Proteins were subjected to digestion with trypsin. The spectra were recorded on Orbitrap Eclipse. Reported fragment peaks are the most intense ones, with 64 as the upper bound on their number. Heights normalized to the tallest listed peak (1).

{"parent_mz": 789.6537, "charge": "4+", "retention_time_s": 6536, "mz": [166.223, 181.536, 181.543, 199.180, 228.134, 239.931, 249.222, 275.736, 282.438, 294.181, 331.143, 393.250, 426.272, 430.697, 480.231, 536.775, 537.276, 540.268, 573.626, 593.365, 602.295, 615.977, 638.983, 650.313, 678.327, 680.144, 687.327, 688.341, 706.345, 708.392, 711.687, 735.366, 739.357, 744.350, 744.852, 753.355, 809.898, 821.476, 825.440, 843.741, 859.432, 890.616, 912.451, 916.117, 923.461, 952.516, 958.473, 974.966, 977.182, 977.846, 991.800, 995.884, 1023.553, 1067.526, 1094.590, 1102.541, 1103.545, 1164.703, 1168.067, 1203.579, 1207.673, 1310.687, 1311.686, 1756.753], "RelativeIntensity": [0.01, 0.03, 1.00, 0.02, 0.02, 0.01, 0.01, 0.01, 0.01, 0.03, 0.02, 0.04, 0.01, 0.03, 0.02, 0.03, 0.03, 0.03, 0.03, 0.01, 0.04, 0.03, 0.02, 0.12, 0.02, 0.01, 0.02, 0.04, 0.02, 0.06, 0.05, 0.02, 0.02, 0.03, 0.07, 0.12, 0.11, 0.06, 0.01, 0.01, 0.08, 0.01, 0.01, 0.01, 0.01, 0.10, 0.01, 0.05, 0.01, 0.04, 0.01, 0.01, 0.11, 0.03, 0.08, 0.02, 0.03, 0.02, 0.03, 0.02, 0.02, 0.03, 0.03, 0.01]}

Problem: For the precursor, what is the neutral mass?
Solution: The value is 3154.586 Da, the product of (m/z − 1.00728) and 4.

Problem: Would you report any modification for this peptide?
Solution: No modification to report.

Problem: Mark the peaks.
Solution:
mz,ion
228.134,NI internal
294.181,y2
331.143,VQC internal
393.250,y3
430.697,b7²⁺
480.231,b8²⁺
536.775,b9²⁺
537.276,b9²⁺+i
540.268,b14³⁺
593.365,y5
602.295,b10²⁺
615.977,b16³⁺
650.313,b17³⁺
687.327,b12-H2O²⁺
708.392,y6
711.687,b19³⁺
735.366,b20³⁺
744.350,b13-H2O²⁺
753.355,b13²⁺
809.898,b14²⁺
821.476,y7
859.432,b15²⁺
923.461,b16²⁺
952.516,y8
974.966,b17²⁺
1023.553,y9
1094.590,y10
1102.541,b20²⁺
1168.067,b21²⁺
1203.579,b10
1207.673,y11
1310.687,y12
1311.686,y12+i

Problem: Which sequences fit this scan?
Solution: HLEEHVDVLMTSNIVQCLAAMLDTVVFK, very high

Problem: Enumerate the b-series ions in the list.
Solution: b7, b8, b9, b10, b13, b14, b15, b16, b17, b19, b20 and b21.